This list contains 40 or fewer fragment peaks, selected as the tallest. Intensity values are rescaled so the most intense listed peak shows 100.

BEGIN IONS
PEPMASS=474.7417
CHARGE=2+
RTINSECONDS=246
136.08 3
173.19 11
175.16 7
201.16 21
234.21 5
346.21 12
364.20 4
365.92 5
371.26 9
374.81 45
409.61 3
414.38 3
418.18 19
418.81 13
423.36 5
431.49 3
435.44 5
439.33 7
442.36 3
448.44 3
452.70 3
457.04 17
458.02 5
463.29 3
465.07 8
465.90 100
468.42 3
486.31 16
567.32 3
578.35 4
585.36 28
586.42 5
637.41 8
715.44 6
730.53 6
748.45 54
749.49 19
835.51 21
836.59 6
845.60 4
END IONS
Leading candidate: LSYVDHSK (secure)
Formula: C42H65N11O14
Theoretical neutral mass: 947.4712 Da
Precursor error: -2.5 ppm
Share of listed intensity explained: 80%
Cleavages seen: 6 of 7
Protein: 3-hydroxyacyl-CoA dehydrogenase C-terminal domain-containing protein (Tb10.70.3190, Q38BJ2)
Residues: 688-695
Species: Trypanosoma brucei
Fragment ions: 136.08: imm. Y | 173.19: a2 | 201.16: b2 | 234.21: y2 | 346.21: b3-H2O | 364.20: b3 | 371.26: y3 | 374.81: y6²⁺ | 418.18: y7²⁺ | 463.29: b4 | 465.90: p-H2O²⁺ | 468.42: y4-H2O | 486.31: y4 | 567.32: y5-H2O | 578.35: b5 | 585.36: y5 | 586.42: y5+i | 715.44: b6 | 730.53: y6-H2O | 748.45: y6 | 749.49: y6+i | 835.51: y7 | 836.59: y7+i

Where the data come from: The sample analysed here came from Trypanosoma brucei brucei TREU927. The sample: strain: TREU927; material: affinity-purified mitoribosomal small subunit assembly intermediate. Proteolytic enzyme: trypsin. Data were collected on LTQ Orbitrap Elite. MS2 resolution: low (0.5 m/z tolerance).